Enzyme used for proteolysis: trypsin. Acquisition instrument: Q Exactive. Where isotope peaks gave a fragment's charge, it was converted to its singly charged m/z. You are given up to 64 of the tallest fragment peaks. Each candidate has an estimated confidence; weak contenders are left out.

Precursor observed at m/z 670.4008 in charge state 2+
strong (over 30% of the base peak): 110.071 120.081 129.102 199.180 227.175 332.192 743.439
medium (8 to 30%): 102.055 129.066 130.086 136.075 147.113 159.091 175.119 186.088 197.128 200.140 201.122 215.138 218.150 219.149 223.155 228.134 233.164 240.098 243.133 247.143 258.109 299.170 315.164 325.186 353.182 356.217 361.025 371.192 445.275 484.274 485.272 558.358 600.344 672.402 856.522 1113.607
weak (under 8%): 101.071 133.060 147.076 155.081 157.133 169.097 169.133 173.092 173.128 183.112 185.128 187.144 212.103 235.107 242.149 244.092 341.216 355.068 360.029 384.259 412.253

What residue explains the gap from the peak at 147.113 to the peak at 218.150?
Spacing 71.037 -> alanine (A), residue mass 71.037.

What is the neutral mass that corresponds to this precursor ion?
Neutral mass = 2 × (m/z − 1.00728) = 1338.787 Da.

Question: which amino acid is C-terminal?
The residue is lysine (K).

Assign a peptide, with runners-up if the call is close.
IIEQIANLINAK (high)

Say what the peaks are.
- 101.07: immonium Q
- 102.06: immonium E
- 129.10: y1-H2O+
- 130.09: y1-NH3+
- 147.11: y1+
- 157.13: internal IA-CO
- 185.13: internal IA
- 186.09: internal AN
- 199.18: a2+
- 200.14: y2-H2O+
- 201.12: y2-NH3+
- 215.14: internal IE-CO
- 218.15: y2+
- 227.18: b2+
- 228.13: internal NL
- 240.10: internal EQ-H2O
- 242.15: internal QI
- 243.13: internal IE
- 258.11: internal EQ
- 299.17: internal IAN
- 315.16: y3-NH3+
- 332.19: y3+
- 341.22: internal NLI
- 353.18: internal IEQ-H2O
- 356.22: b3+
- 371.19: internal IEQ
- 412.25: internal IANL
- 445.28: y4+
- 484.27: b4+
- 558.36: y5+
- 672.40: y6+
- 743.44: y7+
- 856.52: y8+

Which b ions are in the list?
b2, b3 and b4.